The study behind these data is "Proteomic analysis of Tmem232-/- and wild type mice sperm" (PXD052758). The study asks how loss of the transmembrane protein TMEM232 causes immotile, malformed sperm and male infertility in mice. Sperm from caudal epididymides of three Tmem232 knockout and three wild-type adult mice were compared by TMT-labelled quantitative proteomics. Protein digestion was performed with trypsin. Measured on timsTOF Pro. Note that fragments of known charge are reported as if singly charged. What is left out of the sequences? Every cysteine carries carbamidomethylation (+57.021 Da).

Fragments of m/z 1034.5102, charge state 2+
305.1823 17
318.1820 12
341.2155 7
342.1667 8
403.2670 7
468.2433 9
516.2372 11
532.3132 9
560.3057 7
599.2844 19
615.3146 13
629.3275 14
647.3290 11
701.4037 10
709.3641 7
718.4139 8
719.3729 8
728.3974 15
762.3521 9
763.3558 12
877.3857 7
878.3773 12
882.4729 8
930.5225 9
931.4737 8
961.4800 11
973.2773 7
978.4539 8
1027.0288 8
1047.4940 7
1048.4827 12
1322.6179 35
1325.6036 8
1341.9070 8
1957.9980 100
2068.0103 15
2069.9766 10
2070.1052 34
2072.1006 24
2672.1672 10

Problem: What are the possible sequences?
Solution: FIGLESVFQAVDYMYTGK
Estimated probability: 0.99
Runners-up: none

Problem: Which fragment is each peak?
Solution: 305.1823: y3; 318.1820: b3; 468.2433: y4; 532.3132: a5; 560.3057: b5; 599.2844: y5; 629.3275: b6-18; 647.3290: b6; 728.3974: b7-18; 762.3521: y6; 877.3857: y7; 1047.4940: y9; 1322.6179: y11; 2068.0103: precursor

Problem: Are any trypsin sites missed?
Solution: No, none.

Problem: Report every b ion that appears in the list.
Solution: b3, b5 and b6.

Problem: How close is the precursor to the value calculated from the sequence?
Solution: Referenced to the computed m/z of 1034.5084, the error is +1.7 ppm.